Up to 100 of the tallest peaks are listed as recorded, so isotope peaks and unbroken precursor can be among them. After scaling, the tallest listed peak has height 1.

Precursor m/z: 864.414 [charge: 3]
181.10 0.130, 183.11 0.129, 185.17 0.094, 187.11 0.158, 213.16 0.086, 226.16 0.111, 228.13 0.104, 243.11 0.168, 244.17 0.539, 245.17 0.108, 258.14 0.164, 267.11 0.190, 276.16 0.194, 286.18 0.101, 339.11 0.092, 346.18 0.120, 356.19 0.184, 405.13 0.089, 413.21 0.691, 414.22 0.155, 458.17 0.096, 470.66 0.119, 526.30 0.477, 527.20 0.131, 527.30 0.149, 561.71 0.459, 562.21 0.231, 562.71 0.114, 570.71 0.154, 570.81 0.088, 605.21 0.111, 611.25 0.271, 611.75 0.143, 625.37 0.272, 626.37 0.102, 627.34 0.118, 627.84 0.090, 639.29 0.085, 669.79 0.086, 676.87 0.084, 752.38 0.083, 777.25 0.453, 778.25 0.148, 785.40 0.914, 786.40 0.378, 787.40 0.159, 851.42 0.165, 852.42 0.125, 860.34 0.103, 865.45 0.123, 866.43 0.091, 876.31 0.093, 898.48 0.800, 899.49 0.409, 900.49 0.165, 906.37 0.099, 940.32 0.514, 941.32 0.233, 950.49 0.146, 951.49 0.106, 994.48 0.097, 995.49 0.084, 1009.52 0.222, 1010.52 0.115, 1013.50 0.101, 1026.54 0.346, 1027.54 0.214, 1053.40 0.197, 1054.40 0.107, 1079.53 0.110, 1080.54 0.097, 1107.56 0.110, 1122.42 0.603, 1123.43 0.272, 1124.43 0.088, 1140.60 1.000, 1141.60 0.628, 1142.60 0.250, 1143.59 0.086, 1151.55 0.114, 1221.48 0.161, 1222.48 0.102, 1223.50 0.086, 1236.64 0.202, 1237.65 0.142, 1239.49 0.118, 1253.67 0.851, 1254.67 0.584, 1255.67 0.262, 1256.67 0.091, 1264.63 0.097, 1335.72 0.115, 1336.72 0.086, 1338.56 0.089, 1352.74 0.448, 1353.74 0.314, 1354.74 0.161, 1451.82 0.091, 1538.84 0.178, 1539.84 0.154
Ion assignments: 276.16 (y2 +EK), 413.21 (y3 +H), 526.30 (y4 +L), 625.37 (y5 +V), 785.40 (y6 +C[Carbamidomethyl]), 898.48 (y7 +L), 1026.54 (y8 +Q), 1253.67 (y10 +LN), 627.34 (y10++), 1352.74 (y11 +V), 676.87 (y11++), 1538.84 (y13 +SV), 405.13 (b3 +M[Oxidation]PC[Carbamidomethyl]), 605.21 (b5 +AE), 777.25 (b6 +D[Carbamidomethyl]), 940.32 (b7 +Y), 1053.40 (b8 +L), 258.14 (y2-H2O), 1009.52 (y8-NH3), 1236.64 (y10-NH3), 1335.72 (y11-NH3), 181.10 (b2-CH4SO), 1122.42 (b9-H2O), 1221.48 (b10-H2O), 185.17 (internal VL-CO), 187.11 (internal SV), 213.16 (internal VL), 228.13 (internal LN), 243.11 (internal NQ), 267.11 (internal HE), 286.18 (internal SVV), 356.19 (internal LNQ), 458.17 (internal PC[Carbamidomethyl]AE), 414.22 (y3 13C), 527.30 (y4 13C), 626.37 (y5 13C), 627.84 (y10++ 13C), 778.25 (b6 13C), 786.40 (y6 13C), 787.40 (y6 13C2), 899.49 (y7 13C), 900.49 (y7 13C2), 941.32 (b7 13C), 1010.52 (y8-NH3 13C), 1027.54 (y8 13C), 1054.40 (b8 13C), 1123.43 (b9-H2O 13C), 1124.43 (b9-H2O 13C2), 1222.48 (b10-H2O 13C), 1223.50 (b10-H2O 13C2), 1237.65 (y10-NH3 13C), 1254.67 (y10 13C), 1255.67 (y10 13C2), 1256.67 (y10 13C3), 1336.72 (y11-NH3 13C), 1353.74 (y11 13C), 1354.74 (y11 13C2), 1539.84 (y13 13C)
Assignment: M[Oxidation]PC[Carbamidomethyl]AED[Carbamidomethyl]YLSVVLNQLC[Carbamidomethyl]VLHEK
Match confidence: 0.75
Runners-up: M[Oxidation]PC[Carbamidomethyl]AE[Carbamidomethyl]DYLSVVLNQLC[Carbamidomethyl]VLHEK 0.10; something unlisted 0.15
Positional isomers that this scan does not fully resolve.
Protein: Albumin (ALB, P02768)
Location: 470-490
Species: Homo sapiens
Measured neutral mass: 2590.220 Da

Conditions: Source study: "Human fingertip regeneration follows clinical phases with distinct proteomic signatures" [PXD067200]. The sample derives from Homo sapiens. Recorded for this sample: material: wound fluid; clinical group: fingertip amputation wound; treatment: silicone finger cap. Digestion: trypsin. Data were collected on Q Exactive HF.